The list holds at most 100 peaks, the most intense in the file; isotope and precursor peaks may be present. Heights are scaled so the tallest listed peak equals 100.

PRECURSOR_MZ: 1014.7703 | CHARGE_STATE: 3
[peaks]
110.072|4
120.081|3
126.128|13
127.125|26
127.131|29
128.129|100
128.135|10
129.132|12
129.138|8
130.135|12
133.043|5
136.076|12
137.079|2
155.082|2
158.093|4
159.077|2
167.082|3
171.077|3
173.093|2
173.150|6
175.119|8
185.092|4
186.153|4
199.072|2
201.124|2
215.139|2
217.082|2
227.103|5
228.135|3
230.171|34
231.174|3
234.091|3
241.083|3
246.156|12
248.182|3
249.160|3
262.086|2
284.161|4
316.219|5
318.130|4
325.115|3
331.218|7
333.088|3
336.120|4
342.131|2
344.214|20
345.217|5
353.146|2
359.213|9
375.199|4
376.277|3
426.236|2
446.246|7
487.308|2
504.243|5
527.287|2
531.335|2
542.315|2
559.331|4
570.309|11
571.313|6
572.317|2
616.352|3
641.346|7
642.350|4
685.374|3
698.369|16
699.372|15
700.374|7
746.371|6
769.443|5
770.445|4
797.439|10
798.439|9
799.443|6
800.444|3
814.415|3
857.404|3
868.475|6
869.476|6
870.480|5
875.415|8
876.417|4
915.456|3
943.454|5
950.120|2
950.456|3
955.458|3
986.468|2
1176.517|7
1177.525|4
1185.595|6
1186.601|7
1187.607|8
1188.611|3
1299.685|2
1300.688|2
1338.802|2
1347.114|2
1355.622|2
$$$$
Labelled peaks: y1 +R (175.119), y2 +A (246.156), y3 +E (375.199), y4 +E (504.243), y6 +LE (746.371), y7 +E (875.415), y9 +WD (1176.517), b1 +[TMT6plex]-E (359.213), b2 +S (446.246), b3 +L (559.331), b4 +G (616.352), y1-NH3 (158.093), y7-H2O (857.404), b5-H3PO4 (685.374), b6-H3PO4 (814.415), b7-H3PO4 (943.454), a1 (331.218), a3 (531.335), cleaved tag (230.171), tag reporter (126.128), tag reporter (127.125), tag reporter (127.131), tag reporter (128.129), tag reporter (128.135), tag reporter (129.132), tag reporter (129.138), tag reporter (130.135), cleaved tag isotope (231.174), y7 isotope (876.417), y9 isotope (1177.525)
Putative peptide: [TMT6plex]-ESLGS[Phospho]EEES[Phospho]GK[TMT6plex]DWDELEEEAR
Estimated probability: 99%
Mods: a TMT 6/10/11-plex tag on the N-terminus, phosphorylation on S5, phosphorylation on S9 and a TMT 6/10/11-plex tag on K11
Chemical formula: C115[13C]8H192N28[15N]2O55P2
Backbone bonds with an ion: 11 of 20
From protein: FACT complex subunit SPT16 (Supt16h, Q920B9)
Location: 978-998
Species: Mus musculus
Neutral mass: 3041.289 Da
Order not fixed by the main ion series: S5-D12, W13-D14, L16-E17

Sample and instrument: The sample was taken from Mus musculus. Conditions of this sample: strain: C57BL/6J; material: pancreatic islets.